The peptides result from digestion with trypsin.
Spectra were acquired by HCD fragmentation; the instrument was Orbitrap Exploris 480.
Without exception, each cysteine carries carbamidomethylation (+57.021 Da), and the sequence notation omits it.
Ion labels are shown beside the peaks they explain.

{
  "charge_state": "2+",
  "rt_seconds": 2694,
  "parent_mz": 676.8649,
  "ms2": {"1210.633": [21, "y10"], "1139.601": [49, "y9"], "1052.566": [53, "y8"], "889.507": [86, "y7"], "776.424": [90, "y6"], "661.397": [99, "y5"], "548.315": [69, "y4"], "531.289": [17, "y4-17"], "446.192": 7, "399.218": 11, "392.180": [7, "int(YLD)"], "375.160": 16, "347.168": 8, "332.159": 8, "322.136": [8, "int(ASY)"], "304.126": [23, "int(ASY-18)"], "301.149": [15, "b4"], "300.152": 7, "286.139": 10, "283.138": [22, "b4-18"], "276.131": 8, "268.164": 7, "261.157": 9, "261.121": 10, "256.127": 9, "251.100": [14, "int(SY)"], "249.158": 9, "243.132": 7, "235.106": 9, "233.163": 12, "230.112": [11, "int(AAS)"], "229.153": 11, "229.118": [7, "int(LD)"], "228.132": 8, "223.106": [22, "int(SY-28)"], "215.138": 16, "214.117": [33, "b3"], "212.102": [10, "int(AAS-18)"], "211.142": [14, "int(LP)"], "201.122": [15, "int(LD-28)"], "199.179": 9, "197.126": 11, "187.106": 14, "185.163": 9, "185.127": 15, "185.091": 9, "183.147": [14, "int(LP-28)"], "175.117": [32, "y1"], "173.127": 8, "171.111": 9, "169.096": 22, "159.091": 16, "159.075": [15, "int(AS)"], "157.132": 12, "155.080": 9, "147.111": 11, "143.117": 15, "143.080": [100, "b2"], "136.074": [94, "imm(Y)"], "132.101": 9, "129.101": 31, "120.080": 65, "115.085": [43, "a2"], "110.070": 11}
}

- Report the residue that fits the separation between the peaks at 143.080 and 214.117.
  The residue mass of alanine (A) is 71.037, which matches the gap of 71.037.

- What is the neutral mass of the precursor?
  1351.715 Da, which is the difference m/z − 1.00728 multiplied by 2.

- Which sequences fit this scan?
  1. AAASYLDLPLYR: 99%

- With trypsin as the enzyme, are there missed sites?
  Missed sites: 0.

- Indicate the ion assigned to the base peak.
  m/z 143.080 represents b2, namely the first 2 residues (AA), charge 1+.